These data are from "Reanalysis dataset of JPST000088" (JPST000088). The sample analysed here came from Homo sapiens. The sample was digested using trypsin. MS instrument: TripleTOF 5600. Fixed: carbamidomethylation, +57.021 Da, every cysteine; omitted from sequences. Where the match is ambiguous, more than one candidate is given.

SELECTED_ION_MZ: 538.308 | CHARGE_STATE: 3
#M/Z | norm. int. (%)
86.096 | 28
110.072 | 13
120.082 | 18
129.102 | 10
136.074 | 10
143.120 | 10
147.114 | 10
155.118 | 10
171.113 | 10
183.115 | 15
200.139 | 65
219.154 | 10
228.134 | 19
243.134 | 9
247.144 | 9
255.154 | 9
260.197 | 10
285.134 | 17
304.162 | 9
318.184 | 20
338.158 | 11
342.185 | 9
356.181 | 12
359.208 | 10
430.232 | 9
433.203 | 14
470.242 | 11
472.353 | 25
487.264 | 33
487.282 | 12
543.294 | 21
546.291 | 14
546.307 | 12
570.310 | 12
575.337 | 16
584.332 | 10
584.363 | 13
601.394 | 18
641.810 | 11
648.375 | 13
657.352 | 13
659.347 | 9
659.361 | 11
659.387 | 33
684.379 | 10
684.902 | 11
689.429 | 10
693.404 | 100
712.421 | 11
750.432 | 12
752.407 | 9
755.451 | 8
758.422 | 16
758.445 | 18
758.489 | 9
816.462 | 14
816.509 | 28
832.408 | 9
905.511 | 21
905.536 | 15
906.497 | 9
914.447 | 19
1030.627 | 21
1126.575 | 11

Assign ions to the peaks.
147.114,y(1) +K
260.197,y(2) +L
472.353,y(4) +VL
601.394,y(5) +E
1030.627,y(9)
584.332,y(10)²⁺ +H
693.404,y(12)²⁺ +AF
228.134,b(2) +NL
129.102,y(1)-H2O
584.363,y(5)-NH3
712.421,y(6)-NH3
575.337,y(10)-H2O²⁺
684.379,y(12)-H2O²⁺
200.139,a(2)
430.232,int TLSQ
86.096,L/I immonium
110.072,H immonium
120.082,F immonium

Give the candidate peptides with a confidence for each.
1. NLAFHTLSQEVLLK: 99%

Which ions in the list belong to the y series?
y1, y2, y4, y5, y9, y10 and y12.

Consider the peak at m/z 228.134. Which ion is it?
m/z 228.134, ion b(2), the first 2 residues (NL), charge 1+.

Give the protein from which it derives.
Armadillo-like helical domain-containing protein 3 (ARMH3, Q5T2E6), residues 670 to 683.